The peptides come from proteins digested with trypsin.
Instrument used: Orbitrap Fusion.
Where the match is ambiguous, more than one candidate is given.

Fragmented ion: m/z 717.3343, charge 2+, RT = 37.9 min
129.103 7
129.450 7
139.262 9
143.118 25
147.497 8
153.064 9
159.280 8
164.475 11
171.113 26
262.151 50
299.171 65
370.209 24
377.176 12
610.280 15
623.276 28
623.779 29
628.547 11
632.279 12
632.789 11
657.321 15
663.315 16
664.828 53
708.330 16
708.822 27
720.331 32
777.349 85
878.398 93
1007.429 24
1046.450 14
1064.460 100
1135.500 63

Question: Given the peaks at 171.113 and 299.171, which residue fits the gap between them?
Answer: Between the peaks lies a gap of 128.058, matching glutamine (Q), for which the residue mass is 128.059.

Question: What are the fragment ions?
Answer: y2 +SR 262.151; y3 +D 377.176; y8 720.331; y9 +G 777.349; y10 +T 878.398; y11 +E 1007.429; y12 +G 1064.460; y13 +A 1135.500; y14^2 +Q 632.279; b2 +GL 171.113; b3 +Q 299.171; b4 +A 370.209; b7 +GET 657.321; y12-H2O 1046.450; y14-H2O^2 623.276; a2 143.118; prec-H2O^2 708.330; prec-NH3^2 708.822; y14-H2O^2 13C 623.779

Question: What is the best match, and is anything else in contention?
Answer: {"GLQAGETGGGSAADSR": "almost certain, 99%"}

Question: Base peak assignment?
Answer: The peak at m/z 1064.460 is y12: the last 12 residues (GETGGGSAADSR), charge 1+.

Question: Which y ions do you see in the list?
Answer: y2, y3, y8, y9, y10, y11, y12, y13 and y14.

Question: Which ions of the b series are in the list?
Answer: b2, b3, b4 and b7.

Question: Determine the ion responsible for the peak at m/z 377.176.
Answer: m/z 377.176: y3, the last 3 residues (DSR), charge 1+.